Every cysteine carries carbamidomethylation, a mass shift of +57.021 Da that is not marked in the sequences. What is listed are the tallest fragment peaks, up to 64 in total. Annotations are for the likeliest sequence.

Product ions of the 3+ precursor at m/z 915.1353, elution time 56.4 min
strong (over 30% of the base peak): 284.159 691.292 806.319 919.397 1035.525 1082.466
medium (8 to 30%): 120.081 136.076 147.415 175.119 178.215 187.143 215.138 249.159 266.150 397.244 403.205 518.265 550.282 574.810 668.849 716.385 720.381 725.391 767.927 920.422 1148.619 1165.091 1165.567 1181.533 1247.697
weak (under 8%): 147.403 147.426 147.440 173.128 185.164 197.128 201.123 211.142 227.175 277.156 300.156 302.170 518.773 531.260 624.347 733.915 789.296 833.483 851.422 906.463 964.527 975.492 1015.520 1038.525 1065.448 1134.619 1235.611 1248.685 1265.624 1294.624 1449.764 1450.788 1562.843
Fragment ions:
136.076,immonium Y
173.128,SL-CO internal
175.119,y1
187.143,a2
197.128,b2-H2O
201.123,SL internal
211.142,LP internal
215.138,b2
227.175,LL internal
249.159,YL-CO internal
277.156,YL internal
284.159,b3-H2O
302.170,b3
397.244,b4-H2O
403.205,y3
531.260,y4
550.282,PAMHL internal
624.347,b12²⁺
691.292,y5
716.385,b14-H2O²⁺
725.391,b14²⁺
789.296,y6-NH3
806.319,y6
851.422,b8
919.397,y7
964.527,b9
1015.520,y17²⁺
1065.448,y8-NH3
1082.466,y8
1134.619,b11
1165.091,y20²⁺
1181.533,y9
1247.697,b12
1248.685,b12 isotope
1294.624,y10
1449.764,b14
1450.788,b14 isotope
1562.843,b15
Assignment: ITSLPAMHLGLLSDLVYLDCQNNR (almost certain, 99%)
Mods: only the fixed ones
Chemical formula: C119H195N33O37S2
Mass error: +0.3 ppm
Explained intensity: 69%
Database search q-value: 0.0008
Observed mass: 2742.384 Da
Stretches of unproven order: I1-T2, P5-M7, G10-L11, S13-D14

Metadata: Acquisition: HCD on Orbitrap Fusion ETD. The sample consists of synthetic peptides.